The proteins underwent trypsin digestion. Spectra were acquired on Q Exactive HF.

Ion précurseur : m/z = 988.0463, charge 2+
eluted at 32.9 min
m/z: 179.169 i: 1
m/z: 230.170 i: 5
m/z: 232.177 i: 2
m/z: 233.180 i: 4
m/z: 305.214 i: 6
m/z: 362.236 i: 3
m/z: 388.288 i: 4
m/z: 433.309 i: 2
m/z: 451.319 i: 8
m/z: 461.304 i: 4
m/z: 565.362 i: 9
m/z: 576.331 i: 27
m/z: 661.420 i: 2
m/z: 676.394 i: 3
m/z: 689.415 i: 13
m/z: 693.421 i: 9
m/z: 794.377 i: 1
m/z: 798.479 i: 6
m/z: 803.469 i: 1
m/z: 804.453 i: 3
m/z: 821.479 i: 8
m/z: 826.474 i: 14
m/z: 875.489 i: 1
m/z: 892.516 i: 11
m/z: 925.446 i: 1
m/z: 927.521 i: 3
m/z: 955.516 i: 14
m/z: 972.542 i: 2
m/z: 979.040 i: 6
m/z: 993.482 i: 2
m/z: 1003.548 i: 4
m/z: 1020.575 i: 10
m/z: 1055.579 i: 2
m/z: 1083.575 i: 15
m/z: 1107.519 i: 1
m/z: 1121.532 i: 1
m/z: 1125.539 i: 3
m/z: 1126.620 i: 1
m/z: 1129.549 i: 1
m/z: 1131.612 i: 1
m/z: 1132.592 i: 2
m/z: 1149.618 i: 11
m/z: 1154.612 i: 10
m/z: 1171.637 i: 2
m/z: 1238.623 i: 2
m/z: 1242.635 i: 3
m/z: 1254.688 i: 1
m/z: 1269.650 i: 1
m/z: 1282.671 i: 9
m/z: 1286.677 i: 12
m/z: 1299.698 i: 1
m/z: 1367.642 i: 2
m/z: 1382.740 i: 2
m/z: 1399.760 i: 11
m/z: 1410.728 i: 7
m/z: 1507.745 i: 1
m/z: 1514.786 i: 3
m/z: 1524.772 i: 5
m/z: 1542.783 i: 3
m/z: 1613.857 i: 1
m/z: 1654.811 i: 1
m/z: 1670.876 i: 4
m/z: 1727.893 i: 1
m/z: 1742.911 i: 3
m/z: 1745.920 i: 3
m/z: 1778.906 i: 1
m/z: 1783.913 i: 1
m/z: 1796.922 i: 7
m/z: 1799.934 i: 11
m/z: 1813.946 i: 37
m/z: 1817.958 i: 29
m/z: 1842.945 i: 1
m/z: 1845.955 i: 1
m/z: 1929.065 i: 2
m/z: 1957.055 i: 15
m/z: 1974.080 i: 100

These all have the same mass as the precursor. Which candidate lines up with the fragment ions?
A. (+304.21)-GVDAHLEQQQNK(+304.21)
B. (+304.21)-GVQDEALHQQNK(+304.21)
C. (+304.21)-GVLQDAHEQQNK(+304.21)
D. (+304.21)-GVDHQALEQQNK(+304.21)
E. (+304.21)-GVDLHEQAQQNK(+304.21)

(E)

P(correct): 99%
What each peak is: 576.33 b3+, 1083.58 b7+, 955.52 b6+, 826.47 b5+, 689.42 b4+, 1286.68 y8+, 1149.62 y7+, 892.52 y5+, 1399.76 y9+, 1154.61 b8+, 1020.58 y6+, 1282.67 b9+, 565.36 y2+, 693.42 y3+, 451.32 y1+, 821.48 y4+, 1410.73 b10+, 798.48 a5+, 305.21 cleaved tag, 979.04 precursor-H2O++, 1524.77 b11+, 461.30 b2+, 1003.55 y6-NH3+, 362.24 b1+, 804.45 y4-NH3+, 927.52 a6+, 1514.79 y10+, 676.39 y3-NH3+, 1382.74 y9-NH3+, 1055.58 a7+, 1132.59 y7-NH3+, 433.31 a2+, 661.42 a4+, 1269.65 y8-NH3+, 1131.61 y7-H2O+, 1126.62 a8+, 803.47 y4-H2O+, 1613.86 y11+, 1507.75 b11-NH3+, 875.49 y5-NH3+